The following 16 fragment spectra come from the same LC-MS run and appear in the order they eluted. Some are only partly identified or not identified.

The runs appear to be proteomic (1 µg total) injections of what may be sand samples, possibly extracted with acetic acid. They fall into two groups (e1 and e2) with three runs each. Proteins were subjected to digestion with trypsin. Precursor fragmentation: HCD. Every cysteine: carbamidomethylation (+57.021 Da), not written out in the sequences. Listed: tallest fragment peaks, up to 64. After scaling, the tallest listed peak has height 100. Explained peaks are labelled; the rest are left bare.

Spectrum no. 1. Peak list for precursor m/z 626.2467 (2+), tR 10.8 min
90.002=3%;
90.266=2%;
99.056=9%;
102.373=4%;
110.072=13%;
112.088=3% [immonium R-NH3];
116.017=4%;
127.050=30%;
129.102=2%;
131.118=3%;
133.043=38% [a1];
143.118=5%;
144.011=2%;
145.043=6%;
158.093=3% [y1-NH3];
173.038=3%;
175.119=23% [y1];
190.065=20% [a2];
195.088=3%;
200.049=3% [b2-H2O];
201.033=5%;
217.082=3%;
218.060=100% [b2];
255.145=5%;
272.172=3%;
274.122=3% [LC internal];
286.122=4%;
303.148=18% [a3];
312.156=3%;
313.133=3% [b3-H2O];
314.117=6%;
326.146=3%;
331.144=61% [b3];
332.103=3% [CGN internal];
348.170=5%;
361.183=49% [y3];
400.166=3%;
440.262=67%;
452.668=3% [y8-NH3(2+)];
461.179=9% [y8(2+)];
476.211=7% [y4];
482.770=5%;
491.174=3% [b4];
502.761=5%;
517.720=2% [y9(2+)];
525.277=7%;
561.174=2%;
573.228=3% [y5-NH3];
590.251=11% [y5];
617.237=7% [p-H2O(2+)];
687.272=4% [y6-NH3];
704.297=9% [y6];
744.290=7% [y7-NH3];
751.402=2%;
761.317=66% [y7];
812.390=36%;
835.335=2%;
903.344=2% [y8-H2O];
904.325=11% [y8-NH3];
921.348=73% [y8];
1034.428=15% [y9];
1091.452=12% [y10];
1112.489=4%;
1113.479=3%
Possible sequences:
1. CGLCGNNDGER (prob. 99%)
PTMs: only the fixed ones
Molecular formula: C45H74N18O20S2
Mass error: +1.6 ppm
Peptide ends: one end was not made by the enzyme

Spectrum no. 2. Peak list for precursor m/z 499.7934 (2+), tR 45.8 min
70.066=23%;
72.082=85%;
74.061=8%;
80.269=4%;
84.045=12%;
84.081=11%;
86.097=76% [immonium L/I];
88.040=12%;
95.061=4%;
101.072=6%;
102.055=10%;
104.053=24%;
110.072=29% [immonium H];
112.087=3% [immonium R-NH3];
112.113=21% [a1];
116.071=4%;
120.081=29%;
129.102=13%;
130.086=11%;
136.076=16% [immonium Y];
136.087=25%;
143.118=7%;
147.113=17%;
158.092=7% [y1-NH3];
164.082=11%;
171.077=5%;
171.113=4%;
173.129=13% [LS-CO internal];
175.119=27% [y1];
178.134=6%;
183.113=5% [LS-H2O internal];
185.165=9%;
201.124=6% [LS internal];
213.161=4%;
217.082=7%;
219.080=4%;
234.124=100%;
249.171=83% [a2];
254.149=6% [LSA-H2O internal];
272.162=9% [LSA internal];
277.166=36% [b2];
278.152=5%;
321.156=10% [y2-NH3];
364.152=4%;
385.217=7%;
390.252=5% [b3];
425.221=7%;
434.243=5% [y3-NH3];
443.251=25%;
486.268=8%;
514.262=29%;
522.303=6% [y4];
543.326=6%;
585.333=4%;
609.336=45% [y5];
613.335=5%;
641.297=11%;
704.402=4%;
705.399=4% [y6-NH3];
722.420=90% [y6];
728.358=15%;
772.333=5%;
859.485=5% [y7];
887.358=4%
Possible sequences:
1. (+26)-IHLSALYR (prob. 75%)

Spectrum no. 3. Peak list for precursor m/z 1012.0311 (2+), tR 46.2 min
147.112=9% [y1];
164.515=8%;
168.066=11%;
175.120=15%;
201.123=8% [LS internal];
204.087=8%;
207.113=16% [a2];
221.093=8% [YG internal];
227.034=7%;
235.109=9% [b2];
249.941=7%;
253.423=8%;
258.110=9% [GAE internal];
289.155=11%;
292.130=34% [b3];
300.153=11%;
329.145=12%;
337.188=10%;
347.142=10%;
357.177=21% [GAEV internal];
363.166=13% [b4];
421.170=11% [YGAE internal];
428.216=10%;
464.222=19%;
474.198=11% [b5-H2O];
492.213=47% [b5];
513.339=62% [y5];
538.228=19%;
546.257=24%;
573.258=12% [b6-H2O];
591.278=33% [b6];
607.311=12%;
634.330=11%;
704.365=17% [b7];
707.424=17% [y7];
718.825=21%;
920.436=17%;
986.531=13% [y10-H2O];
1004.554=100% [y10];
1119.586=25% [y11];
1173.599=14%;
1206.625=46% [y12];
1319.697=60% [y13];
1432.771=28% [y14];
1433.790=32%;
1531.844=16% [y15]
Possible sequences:
1. AYGAEVILSDPAEGHPGVIK (prob. 70%)
2. AYGAEVILSDPAEGHPGIVK (prob. 25%)
The fragments do not clearly separate these candidates.

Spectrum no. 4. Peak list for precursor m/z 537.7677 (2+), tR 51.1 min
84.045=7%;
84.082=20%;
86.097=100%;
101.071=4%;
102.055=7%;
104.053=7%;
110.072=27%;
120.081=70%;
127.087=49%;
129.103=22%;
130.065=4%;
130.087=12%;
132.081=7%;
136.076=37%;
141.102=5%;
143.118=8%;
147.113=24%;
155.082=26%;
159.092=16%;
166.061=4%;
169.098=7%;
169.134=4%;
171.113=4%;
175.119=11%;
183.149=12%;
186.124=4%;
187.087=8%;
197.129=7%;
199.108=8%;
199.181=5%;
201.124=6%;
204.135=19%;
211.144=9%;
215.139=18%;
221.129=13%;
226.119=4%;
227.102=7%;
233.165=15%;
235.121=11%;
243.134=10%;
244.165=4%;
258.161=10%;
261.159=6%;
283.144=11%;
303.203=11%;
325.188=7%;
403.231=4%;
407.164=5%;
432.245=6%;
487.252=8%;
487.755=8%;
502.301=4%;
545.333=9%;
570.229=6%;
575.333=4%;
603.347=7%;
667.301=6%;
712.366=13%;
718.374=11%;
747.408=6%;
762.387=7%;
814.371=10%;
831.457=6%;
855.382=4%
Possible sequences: unknown

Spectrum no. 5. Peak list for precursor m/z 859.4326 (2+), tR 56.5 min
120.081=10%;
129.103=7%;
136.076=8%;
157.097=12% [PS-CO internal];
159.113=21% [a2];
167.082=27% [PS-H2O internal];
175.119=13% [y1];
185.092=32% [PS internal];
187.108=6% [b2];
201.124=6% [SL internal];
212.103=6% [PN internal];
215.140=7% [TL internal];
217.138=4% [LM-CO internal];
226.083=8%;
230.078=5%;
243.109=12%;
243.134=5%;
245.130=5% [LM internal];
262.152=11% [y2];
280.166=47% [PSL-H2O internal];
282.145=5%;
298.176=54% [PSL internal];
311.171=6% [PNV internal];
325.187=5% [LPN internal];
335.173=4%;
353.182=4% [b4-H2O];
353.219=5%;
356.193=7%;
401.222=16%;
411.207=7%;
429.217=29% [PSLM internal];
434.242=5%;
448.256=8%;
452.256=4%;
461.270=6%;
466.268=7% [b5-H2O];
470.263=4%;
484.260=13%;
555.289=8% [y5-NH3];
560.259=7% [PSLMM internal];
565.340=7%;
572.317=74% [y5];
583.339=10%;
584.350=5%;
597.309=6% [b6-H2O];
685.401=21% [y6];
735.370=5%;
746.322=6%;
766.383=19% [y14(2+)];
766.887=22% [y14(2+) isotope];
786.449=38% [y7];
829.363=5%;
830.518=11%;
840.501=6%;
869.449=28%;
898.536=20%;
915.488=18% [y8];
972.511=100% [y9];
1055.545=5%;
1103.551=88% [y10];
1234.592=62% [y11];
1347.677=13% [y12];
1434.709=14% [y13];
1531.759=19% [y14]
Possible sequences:
1. SVPSLMMGETLPNVSR (prob. 99%)
PTMs: none
Molecular formula: C72H124N20O24S2
Mass error: -1.9 ppm
Peptide ends: one end was not made by the enzyme

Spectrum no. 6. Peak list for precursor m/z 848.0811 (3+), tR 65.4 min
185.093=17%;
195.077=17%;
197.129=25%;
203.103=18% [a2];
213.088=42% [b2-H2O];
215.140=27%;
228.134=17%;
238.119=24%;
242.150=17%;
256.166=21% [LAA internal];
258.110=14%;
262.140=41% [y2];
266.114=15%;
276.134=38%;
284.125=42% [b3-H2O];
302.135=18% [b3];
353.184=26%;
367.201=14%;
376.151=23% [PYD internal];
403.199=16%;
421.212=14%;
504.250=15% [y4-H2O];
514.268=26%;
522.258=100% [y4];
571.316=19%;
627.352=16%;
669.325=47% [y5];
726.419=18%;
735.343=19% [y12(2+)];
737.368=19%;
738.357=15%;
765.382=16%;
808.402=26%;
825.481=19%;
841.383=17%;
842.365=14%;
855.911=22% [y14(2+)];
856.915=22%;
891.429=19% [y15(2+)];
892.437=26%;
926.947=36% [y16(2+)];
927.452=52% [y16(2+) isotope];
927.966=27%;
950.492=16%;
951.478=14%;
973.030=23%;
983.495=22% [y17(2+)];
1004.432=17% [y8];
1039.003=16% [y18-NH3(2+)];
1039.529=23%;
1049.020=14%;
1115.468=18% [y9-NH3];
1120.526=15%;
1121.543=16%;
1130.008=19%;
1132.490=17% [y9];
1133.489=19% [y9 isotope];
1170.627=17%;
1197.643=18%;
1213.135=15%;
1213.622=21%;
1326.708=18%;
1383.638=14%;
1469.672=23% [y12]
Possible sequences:
1. ETAFQLAALQSHIQYGDFPYDK (prob. 99%)
PTMs: none
Molecular formula: C117H168N28O36
Mass error: +1.5 ppm

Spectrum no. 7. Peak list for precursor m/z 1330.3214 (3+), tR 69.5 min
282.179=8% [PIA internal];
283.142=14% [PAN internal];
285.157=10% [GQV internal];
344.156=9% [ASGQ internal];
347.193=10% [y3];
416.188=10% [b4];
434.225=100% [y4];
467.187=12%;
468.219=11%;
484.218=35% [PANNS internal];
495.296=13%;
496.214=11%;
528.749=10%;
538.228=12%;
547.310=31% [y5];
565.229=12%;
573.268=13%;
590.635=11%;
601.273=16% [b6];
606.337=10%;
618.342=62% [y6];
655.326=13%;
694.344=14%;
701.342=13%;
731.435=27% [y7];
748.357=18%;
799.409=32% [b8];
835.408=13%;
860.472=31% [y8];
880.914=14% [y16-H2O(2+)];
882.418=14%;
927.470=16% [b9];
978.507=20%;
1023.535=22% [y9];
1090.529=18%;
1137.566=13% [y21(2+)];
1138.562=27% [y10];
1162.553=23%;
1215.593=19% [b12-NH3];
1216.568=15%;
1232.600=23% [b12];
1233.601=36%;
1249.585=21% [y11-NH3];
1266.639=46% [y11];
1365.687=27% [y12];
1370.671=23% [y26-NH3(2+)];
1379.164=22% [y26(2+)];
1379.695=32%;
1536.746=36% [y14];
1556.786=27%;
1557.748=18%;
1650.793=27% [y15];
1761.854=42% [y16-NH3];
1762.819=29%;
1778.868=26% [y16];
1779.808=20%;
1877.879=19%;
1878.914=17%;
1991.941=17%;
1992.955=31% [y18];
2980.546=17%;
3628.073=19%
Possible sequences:
1. WAASGQVVQSFAPANNSPIAN(deam)VQNGNVQDYEIAISEAK (prob. 80%)
2. WAASGQVVQSFAPANNSPIANVQ(deam)NGNVQDYEIAISEAK (prob. 5%)
Too few site-determining ions to place the modification firmly.

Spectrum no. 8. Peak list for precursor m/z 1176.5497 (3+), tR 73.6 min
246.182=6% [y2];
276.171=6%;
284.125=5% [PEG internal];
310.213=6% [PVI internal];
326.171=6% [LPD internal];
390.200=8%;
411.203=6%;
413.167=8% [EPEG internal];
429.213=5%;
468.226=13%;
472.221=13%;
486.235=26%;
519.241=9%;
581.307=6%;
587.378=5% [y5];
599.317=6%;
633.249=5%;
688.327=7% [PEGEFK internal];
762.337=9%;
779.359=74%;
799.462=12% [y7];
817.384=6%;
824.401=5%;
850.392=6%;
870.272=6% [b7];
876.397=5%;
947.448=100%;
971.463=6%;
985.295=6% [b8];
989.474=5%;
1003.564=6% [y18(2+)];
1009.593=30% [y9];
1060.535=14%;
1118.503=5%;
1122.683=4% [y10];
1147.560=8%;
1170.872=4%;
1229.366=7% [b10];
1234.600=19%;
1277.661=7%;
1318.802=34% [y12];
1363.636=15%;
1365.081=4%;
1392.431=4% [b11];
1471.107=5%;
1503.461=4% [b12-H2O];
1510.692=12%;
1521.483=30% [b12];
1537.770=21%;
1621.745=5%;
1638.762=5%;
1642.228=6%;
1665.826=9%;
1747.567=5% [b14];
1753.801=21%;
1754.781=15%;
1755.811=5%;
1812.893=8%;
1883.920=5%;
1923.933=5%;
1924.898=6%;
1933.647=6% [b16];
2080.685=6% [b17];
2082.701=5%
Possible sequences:
1. DDEDEEHDEDYEPEGEFKPVIPLPDLVEVK at M+1 (prob. 90%)
PTMs: none
Molecular formula: C155H228N34O60

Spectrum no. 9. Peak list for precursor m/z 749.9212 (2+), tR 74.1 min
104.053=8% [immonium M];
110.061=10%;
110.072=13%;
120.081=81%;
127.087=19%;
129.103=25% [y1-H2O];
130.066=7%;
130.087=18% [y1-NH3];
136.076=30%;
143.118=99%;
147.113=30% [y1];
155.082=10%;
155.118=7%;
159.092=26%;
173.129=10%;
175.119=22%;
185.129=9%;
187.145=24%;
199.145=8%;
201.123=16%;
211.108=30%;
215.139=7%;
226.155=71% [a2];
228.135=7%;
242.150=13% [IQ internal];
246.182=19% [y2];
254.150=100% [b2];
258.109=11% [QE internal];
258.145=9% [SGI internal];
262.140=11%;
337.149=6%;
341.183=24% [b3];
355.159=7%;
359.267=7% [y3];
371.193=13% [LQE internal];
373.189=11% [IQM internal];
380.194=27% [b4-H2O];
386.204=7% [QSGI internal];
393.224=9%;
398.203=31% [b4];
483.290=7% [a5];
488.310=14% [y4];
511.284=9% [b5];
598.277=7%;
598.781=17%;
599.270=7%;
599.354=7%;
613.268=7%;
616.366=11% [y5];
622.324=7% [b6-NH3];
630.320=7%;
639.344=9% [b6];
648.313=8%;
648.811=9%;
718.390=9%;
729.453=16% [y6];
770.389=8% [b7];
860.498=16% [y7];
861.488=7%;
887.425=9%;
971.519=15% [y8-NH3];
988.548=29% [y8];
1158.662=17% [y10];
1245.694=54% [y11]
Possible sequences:
1. (+26)-VQSGIQMLQEIVK (prob. 90%)
PTMs: an acetaldehyde adduct on the N-terminus
Mass error: +3.6 ppm

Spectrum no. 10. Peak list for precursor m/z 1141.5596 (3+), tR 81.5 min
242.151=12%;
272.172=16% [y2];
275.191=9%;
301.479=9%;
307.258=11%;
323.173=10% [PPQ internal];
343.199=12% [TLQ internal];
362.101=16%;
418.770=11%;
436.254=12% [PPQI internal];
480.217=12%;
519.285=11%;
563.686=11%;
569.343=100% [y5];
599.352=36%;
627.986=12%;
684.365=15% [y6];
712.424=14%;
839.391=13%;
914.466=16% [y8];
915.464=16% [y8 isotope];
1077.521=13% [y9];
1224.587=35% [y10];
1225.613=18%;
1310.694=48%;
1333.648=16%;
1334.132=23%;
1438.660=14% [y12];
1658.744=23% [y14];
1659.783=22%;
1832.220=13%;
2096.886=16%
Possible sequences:
1. VTLQWEPPQITNGPMAGYDVFYTEDPSLPR at M+1 (prob. 75%)
2. VTLQWEPPQITN(deam)GPMAGYDVFYTEDPSLPR (prob. 10%)
The 1 Da shift has two readings: isotope or deamidation.

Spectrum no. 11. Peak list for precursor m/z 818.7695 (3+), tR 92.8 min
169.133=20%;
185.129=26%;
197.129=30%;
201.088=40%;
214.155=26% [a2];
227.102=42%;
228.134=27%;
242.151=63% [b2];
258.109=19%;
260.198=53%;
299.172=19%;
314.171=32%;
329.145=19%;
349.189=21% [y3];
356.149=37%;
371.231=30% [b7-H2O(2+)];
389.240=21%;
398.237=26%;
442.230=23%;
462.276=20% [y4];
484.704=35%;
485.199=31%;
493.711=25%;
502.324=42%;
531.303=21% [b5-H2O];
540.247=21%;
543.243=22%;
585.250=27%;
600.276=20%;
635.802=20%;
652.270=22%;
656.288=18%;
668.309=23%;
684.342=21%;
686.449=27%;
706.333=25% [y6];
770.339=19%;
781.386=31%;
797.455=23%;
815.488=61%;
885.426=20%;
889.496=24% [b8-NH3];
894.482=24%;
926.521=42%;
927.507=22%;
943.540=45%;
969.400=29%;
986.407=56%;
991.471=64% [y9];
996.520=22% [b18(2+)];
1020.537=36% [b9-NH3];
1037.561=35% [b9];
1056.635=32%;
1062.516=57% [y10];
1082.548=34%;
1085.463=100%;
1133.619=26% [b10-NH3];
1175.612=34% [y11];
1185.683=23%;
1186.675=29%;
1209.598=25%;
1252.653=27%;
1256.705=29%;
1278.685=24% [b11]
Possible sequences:
1. QIAVHPIFMIQIAGDLEDLAMK at M+1 (prob. 90%)
PTMs: none
Molecular formula: C111H181N27O31S2

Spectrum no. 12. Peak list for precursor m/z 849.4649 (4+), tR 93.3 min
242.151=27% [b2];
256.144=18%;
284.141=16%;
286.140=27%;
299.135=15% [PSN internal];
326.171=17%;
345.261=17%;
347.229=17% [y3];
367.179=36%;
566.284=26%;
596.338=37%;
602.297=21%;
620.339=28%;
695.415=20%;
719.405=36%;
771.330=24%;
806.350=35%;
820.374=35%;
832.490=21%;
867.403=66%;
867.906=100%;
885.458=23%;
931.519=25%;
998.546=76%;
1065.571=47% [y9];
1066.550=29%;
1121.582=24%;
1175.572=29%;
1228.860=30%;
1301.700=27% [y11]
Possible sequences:
1. QLVAWTTTPWTLPSNLALVVHPDMLYVVTK at M+1 (prob. 55%)

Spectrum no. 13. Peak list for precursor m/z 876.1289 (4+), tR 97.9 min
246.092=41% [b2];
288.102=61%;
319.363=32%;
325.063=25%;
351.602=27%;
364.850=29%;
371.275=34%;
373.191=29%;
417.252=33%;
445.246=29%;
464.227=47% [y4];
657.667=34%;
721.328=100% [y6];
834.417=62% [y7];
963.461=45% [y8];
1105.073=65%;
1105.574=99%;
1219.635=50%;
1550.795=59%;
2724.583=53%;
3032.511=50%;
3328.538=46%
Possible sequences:
1. MNIDQIEDLQDQMEDMLDMNNEIQEAMSR at M+2 (prob. 55%)

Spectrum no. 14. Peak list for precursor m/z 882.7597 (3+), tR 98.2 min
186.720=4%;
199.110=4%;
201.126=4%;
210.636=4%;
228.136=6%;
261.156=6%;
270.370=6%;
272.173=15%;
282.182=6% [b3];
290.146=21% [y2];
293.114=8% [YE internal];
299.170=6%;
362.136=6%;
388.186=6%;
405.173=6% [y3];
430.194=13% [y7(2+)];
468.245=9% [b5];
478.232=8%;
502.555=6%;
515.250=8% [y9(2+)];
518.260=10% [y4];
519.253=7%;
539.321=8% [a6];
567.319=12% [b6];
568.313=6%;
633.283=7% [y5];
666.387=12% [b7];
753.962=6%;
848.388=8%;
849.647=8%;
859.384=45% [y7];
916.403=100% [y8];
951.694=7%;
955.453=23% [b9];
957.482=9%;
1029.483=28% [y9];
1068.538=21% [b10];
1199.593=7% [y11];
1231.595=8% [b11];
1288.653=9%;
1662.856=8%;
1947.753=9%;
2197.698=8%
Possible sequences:
1. PALADVVCEIYESGLLGPEDLDDR (prob. 99%)
PTMs: only the fixed ones
Molecular formula: C114H180N28O42S
Mass error: +1.6 ppm

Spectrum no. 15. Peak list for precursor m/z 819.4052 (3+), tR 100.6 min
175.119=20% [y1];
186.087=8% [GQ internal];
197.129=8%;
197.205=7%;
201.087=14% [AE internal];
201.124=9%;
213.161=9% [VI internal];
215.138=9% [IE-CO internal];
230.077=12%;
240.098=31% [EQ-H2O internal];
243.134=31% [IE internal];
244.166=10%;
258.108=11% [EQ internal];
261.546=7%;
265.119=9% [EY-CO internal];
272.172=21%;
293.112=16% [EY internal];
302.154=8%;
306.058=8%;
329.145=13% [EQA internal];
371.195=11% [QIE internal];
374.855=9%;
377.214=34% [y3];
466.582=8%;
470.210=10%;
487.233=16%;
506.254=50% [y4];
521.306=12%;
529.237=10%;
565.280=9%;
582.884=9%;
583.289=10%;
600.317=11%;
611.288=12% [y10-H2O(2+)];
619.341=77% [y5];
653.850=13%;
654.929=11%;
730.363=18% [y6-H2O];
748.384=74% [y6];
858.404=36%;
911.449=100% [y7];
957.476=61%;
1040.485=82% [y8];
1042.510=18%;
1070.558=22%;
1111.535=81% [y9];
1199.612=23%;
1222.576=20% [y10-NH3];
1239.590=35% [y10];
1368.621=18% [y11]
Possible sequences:
1. IGM(ox)GQIEEVIEQAEYELETTR at M+2 (prob. 90%)
PTMs: oxidation on M3
Molecular formula: C104H168N26O40S

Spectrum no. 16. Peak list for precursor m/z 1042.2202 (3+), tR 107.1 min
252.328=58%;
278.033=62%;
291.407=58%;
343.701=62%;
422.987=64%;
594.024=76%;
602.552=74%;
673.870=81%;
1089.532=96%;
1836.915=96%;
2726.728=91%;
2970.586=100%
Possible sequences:
1. AMIGILSQVGQFTEMTTQSSAQLKERIR at M+1 (prob. 50%)